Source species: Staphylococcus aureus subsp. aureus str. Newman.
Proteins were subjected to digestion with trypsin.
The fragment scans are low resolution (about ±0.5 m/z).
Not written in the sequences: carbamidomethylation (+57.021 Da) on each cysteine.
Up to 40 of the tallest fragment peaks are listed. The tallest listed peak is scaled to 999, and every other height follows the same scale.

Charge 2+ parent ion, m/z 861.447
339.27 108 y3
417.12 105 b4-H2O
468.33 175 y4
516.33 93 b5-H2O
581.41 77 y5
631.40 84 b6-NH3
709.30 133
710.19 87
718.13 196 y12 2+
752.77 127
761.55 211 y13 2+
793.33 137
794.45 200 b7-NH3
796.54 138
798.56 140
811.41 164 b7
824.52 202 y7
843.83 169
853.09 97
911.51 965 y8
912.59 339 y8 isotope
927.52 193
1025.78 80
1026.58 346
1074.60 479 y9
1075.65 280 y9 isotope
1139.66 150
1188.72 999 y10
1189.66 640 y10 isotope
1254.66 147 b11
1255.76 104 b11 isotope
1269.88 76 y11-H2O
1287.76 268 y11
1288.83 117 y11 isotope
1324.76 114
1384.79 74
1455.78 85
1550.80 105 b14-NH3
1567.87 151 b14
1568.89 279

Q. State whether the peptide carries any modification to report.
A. Yes, it has a heavy SILAC label on K15.

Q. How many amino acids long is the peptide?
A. Residue count: 15.

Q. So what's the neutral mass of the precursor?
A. 1720.879 Da, the result of (m/z minus 1.00728) times 2.

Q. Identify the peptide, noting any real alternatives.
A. SLSFVNYSDQIEAIK[Label:13C(6)15N(2)] [0.99]